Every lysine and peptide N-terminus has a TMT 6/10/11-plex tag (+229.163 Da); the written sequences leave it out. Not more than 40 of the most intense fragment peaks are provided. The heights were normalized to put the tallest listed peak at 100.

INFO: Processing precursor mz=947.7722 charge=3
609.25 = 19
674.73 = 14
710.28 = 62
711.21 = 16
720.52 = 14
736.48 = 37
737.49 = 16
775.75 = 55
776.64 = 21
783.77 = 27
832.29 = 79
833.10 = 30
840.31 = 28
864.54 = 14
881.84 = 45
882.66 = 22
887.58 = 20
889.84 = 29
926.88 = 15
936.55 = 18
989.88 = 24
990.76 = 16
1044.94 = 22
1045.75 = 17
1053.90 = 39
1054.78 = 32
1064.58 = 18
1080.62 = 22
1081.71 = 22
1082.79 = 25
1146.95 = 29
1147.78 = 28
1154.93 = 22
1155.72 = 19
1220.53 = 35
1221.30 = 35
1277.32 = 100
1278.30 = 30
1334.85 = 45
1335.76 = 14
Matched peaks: 736.48 = y6, 864.54 = y7 +Q, 1080.62 = y9 +ES, 710.28 = b10++, 775.75 = b11++ +M, 832.29 = b12++ +L, 881.84 = b13++ +V, 989.88 = b15++ +ES, 1053.90 = b16++ +Q, 1146.95 = b18++ +GE, 1220.53 = b19++ +M[+15.9949], 609.25 = b3 or b8++, 737.49 = y6 13C
ID: ELHDMFVDMAMLVESQGEM[+15.9949]IDR [95%]
Formula: C117[13C]4H194N29[15N]O40S4
Monoisotopic mass: 2840.3056 Da
Error: -3.8 ppm
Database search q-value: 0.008
Order not shown by the fragments: E1-A10, E14-S15, G17-E18, I20-R22

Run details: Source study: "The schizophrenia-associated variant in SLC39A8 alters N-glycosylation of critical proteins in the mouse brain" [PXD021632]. This sample is of Mus musculus origin. Experimental condition: material: cerebral cortex; time: adult; extract: N-glycopeptides (HILIC and multi-lectin enrichment, PNGase F deglycosylated); fraction: 9. The proteins had been digested by trypsin. Spectra from Orbitrap Fusion Lumos, fragmentation method CID. Low-resolution MS/MS; allow 0.5 m/z on fragment masses.